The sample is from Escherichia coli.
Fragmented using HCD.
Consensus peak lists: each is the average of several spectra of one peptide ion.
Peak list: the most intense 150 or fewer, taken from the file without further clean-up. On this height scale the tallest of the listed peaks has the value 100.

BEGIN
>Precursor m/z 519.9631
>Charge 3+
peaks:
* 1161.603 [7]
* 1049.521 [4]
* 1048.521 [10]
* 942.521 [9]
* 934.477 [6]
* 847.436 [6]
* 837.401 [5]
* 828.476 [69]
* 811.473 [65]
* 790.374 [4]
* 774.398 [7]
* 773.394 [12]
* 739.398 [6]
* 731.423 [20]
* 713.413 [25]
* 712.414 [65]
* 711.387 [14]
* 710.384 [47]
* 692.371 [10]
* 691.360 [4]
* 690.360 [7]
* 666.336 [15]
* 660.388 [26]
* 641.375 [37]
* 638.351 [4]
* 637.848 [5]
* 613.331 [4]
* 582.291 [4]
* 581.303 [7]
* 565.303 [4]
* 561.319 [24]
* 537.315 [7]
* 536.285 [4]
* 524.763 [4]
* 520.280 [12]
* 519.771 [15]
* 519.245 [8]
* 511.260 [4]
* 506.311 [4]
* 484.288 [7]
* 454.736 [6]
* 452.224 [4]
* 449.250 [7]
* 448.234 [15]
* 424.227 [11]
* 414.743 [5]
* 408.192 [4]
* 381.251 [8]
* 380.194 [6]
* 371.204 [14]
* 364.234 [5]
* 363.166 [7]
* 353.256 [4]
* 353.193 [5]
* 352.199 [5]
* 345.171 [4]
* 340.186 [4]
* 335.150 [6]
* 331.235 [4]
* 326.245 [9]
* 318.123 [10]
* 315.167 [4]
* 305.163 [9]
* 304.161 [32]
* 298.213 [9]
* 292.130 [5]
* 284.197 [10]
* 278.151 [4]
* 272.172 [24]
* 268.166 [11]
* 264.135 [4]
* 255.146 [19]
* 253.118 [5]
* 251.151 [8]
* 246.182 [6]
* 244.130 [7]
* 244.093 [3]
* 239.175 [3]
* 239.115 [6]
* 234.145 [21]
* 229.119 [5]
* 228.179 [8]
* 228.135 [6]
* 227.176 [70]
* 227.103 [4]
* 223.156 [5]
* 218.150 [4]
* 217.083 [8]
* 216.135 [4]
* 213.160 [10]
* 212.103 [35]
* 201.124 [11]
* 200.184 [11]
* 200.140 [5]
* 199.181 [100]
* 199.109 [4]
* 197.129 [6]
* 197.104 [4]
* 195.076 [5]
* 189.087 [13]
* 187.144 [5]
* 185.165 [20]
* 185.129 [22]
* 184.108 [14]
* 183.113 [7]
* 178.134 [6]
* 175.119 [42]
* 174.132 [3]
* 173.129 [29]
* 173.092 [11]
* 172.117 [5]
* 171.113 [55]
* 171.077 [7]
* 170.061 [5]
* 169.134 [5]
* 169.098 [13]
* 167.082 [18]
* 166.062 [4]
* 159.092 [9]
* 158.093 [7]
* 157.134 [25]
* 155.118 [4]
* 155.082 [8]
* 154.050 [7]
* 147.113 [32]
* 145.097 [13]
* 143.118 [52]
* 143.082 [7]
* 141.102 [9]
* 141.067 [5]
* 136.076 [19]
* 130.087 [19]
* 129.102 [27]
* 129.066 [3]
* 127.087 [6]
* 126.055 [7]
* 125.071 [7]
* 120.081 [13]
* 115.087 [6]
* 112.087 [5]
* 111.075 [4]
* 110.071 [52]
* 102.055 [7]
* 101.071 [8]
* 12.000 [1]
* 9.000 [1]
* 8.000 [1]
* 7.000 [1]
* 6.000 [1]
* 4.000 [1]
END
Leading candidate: VALLLNSHPELHSK, probability 99%
Mods: none
Chemical formula: C70H116N20O20
Monoisotopic mass: 1556.8675 Da
Explained intensity: 25%
Protein match: Pyrimidine-specific ribonucleoside hydrolase RihA (rihA, P41409)
Taxon: Escherichia coli
Residues whose order the peaks leave open: V1-A2
Labelled peaks:
  171.11 b2
  110.07 immonium H
  143.12 a2
  710.38 y6
  147.11 y1
  129.10 y1-H2O
  234.15 y2
  130.09 y1-NH3
  371.20 y3
  711.39 y6 isotope
  424.23 y7^2
  1048.52 y9
  284.20 b3
  692.37 y6-H2O
  298.21 int(ALL)
  484.29 y4
  581.30 y10^2
  1161.60 y10
  102.06 immonium E
  934.48 y8
  380.19 int(ELH)
  847.44 y7
  353.19 y3-H2O
  172.12 b2 isotope
  637.85 y11^2
  1049.52 y9 isotope
  111.08 immonium H isotope
  216.14 y2-H2O
  340.19 int(PEL)
  613.33 y5
  452.22 int(LNSH)
  638.35 y11^2 isotope
  524.76 y9^2
  315.17 int(LNS)